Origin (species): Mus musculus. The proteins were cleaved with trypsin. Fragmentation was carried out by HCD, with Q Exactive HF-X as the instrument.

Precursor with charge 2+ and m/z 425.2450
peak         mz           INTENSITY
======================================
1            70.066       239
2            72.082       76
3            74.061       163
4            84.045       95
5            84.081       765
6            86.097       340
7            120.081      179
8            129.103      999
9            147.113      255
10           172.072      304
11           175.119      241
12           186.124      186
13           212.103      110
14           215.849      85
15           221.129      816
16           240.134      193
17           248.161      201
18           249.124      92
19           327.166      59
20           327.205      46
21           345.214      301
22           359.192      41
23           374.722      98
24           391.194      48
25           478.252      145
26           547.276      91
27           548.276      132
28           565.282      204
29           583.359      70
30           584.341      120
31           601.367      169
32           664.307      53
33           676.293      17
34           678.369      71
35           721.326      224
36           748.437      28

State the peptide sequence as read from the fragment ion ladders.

At charge 2+, a precursor m/z of 425.2450 gives a neutral mass of 848.475 Da.

y ions: C-terminus first, starting mass water plus a proton (19.018):
y1 147.113: +128.095 = K
y2 248.161: +101.048 = T
y3 345.214: +97.053 = P
y5 601.367: +256.153 = a gap that fits K + Q (order open)
y6 748.437: +147.070 = F
Remainder from the last y ion to MH+: 101.05 = T

These steps get as far as TF<gap 256.153>PTK, leaving the gaps open.

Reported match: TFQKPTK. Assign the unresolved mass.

QK weighs 256.154, for the gap of 256.153.
The peptide's calculated mass is 848.476 Da.

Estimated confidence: almost certain, 99%
Fragment annotation:
* 129.103 = y1-H2O
* 221.129 = a2
* 84.081 = imm(K-NH3)
* 345.214 = y3
* 147.113 = y1
* 70.066 = imm(P)
* 248.161 = y2
* 120.081 = imm(F)
* 601.367 = y5
* 74.061 = a1
* 584.341 = y5-NH3
* 374.722 = y6^2
* 84.045 = imm(Q-NH3)
* 249.124 = b2
* 583.359 = y5-H2O
* 327.205 = y3-H2O
* 748.437 = y6